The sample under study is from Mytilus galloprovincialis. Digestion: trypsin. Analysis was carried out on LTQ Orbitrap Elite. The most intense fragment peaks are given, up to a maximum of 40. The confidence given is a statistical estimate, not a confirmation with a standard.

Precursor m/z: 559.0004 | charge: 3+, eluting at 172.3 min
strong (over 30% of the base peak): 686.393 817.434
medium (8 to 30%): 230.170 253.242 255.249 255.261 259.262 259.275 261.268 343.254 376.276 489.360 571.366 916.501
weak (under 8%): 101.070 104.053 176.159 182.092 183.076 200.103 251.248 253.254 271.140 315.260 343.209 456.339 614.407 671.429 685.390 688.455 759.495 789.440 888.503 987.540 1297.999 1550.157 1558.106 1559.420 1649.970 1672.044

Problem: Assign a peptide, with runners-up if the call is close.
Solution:
1. [TMT6plex]-LIDDMVAQALK[TMT6plex] (99%)

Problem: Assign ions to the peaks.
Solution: y1 376.276, y2 489.360, y4 688.455, y5 759.495, b1 343.254, b2 456.339, b3 571.366, b4 686.393, b5 817.434, b6 916.501, b7 987.540, y4-NH3 671.429, a1 315.260, a5 789.440, a6 888.503, int. AQ 200.103, int. AQA 271.140, Imm-Q 101.070, Imm-M 104.053, tag ion 230.170

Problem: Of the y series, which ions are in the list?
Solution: y1, y2, y4 and y5.

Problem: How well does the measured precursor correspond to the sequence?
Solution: Referenced to the computed m/z of 559.0003, the error is +0.1 ppm.

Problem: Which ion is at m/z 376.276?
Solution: Ion y1 is the peak at m/z 376.276: the last residue (K), charge 1+.